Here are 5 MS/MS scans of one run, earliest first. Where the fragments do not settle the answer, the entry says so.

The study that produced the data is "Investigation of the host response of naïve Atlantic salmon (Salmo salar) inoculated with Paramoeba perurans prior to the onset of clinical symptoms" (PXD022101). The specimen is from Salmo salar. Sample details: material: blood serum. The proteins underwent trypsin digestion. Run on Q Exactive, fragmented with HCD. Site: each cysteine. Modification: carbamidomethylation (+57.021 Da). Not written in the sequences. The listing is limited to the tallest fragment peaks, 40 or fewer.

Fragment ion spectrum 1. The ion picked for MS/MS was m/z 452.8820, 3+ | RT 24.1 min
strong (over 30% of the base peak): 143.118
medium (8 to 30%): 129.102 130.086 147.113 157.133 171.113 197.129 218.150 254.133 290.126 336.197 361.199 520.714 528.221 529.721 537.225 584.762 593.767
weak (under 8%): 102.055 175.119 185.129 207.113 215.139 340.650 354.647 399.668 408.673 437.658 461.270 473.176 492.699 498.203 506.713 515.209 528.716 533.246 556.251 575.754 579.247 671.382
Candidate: GILAADESTGSVAK + a calcium ion in place of two protons (+37.947 Da) (site open)
Certainty: 0.40
Also possible: something unlisted 0.60
Peak assignments: 147.113 = y1 | 218.150 = y2 | 461.270 = y5 | 537.225 = y11 2+ | 593.767 = y12 2+ | 171.113 = b2 | 579.247 = b6 | 129.102 = y1-H2O | 130.086 = y1-NH3 | 492.699 = y10-H2O 2+ | 528.221 = y11-H2O 2+ | 528.716 = y11-NH3 2+ | 584.762 = y12-H2O 2+ | 143.118 = a2 | 157.133 = int(LA-CO) | 185.129 = int(LA) | 102.055 = E immonium

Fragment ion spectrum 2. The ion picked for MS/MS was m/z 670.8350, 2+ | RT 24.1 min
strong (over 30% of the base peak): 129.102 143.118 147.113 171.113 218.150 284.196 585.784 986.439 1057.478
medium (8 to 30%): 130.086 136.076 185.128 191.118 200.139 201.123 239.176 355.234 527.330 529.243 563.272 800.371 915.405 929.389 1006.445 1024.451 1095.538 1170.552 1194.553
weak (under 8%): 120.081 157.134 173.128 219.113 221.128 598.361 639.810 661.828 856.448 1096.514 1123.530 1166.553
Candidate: GILAADESTGSVAK with a sodium ion in place of a proton (+21.982 Da) (unlocalised)
Certainty: 0.90
Peak assignments: 147.113 = y1 | 218.150 = y2 | 915.405 = y9 | 986.439 = y10 | 1057.478 = y11 | 529.243 = y11 2+ | 1170.552 = y12 | 585.784 = y12 2+ | 171.113 = b2 | 284.196 = b3 | 355.234 = b4 | 1024.451 = b11 | 1123.530 = b12 | 1194.553 = b13 | 129.102 = y1-H2O | 130.086 = y1-NH3 | 200.139 = y2-H2O | 201.123 = y2-NH3 | 1006.445 = b11-H2O | 143.118 = a2 | 661.828 = prec-H2O 2+ | 157.134 = int(LA-CO) | 185.128 = int(LA)

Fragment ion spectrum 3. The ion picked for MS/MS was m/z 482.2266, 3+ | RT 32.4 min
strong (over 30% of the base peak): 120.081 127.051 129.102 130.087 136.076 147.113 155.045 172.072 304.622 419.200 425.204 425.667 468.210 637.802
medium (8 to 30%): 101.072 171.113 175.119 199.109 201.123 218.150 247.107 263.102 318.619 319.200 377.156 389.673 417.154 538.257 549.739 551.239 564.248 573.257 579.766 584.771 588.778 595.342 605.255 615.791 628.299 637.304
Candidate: GNPTVEVDLYTAK + a calcium ion in place of two protons (+37.947 Da) (site open)
Certainty: 0.90
Peak assignments: 147.113 = y1 | 218.150 = y2 | 319.200 = y3 | 595.342 = y5 | 538.257 = y9 2+ | 588.778 = y10 2+ | 637.304 = y11 2+ | 425.204 = y11 3+ | 172.072 = b2 | 129.102 = y1-H2O | 130.087 = y1-NH3 | 201.123 = y2-NH3 | 628.299 = y11-H2O 2+ | 155.045 = b2-NH3 | 136.076 = Y immonium | 637.802 = y11 2+ isotope

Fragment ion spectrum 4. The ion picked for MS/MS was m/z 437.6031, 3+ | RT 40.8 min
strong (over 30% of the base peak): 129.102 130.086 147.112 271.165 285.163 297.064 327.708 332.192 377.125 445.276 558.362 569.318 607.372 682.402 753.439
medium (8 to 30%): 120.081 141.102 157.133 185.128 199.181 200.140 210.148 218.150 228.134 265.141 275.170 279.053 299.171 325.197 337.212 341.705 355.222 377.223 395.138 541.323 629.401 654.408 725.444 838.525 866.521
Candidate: PARPFLAILGGAK
Certainty: 0.99
Molecular formula: C62H103N17O14
Matched intensity: 76%
Peak assignments: 147.112 = y1 | 218.150 = y2 | 275.170 = y3 | 332.192 = y4 | 445.276 = y5 | 558.362 = y6 | 629.401 = y7 | 607.372 = y12 2+ | 325.197 = b3 | 569.318 = b5 | 285.163 = b5 2+ | 682.402 = b6 | 341.705 = b6 2+ | 753.439 = b7 | 377.223 = b7 2+ | 866.521 = b8 | 129.102 = y1-H2O | 130.086 = y1-NH3 | 200.140 = y2-H2O | 141.102 = a2 | 541.323 = a5 | 654.408 = a6 | 725.444 = a7 | 838.525 = a8 | 157.133 = int(LA-CO) | 185.128 = int(LA) | 228.134 = int(LGG) | 299.171 = int(LGGA) | 120.081 = F immonium

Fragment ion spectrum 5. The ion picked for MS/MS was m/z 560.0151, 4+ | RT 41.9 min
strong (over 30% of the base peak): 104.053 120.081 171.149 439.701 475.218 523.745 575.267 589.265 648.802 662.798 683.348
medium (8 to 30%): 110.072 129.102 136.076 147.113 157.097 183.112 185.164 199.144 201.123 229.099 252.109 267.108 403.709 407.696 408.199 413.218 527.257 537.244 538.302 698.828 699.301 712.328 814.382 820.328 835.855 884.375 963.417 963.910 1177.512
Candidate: VVISAPSADAPMFVMGVNHEK, carrying a calcium ion in place of two protons (+37.947 Da) at an undetermined site
Certainty: 0.90
Peak assignments: 147.113 = y1 | 413.218 = y3 | 527.257 = y4 | 683.348 = y6 | 814.382 = y7 | 407.696 = y7 2+ | 835.855 = y15 2+ | 884.375 = y16 2+ | 963.417 = y18 2+ | 199.144 = b2 | 1177.512 = b12 | 129.102 = y1-H2O | 171.149 = a2 | 408.199 = int(GVNH) | 104.053 = M immonium | 110.072 = H immonium | 120.081 = F immonium | 963.910 = y18 2+ isotope